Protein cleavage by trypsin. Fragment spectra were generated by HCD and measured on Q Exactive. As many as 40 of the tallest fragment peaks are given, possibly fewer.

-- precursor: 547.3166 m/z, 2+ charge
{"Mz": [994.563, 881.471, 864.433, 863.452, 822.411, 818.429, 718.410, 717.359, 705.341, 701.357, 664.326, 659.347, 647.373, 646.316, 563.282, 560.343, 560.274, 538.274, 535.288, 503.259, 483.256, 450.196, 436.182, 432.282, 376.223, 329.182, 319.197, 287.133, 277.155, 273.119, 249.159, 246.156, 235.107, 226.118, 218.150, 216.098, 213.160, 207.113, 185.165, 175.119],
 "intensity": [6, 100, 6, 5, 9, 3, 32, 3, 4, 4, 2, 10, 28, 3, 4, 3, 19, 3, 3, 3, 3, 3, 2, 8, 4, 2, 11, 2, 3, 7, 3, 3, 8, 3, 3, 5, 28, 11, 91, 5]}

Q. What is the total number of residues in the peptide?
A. It has 10 residues.

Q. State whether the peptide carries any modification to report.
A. The answer is no.

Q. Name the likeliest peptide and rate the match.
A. VIYASQLTAK
P(correct): 0.99

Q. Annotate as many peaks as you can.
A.
mz,ion
185.165,a2+
207.113,internal YA-CO
213.160,b2+
216.098,internal SQ
218.150,y2+
235.107,internal YA
249.159,internal IY-CO
277.155,internal IY
287.133,internal ASQ
319.197,y3+
329.182,internal SQL
376.223,b3+
432.282,y4+
450.196,internal YASQ
560.343,y5+
647.373,y6+
718.410,y7+
881.471,y8+
994.563,y9+

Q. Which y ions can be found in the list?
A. y2, y3, y4, y5, y6, y7, y8 and y9.

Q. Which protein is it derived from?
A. Elongation factor 2 (LOC104247157, A0A1U7YHJ7, Nicotiana sylvestris), residues 713 to 722 (shared; other genes: 3).

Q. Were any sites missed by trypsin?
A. It has none.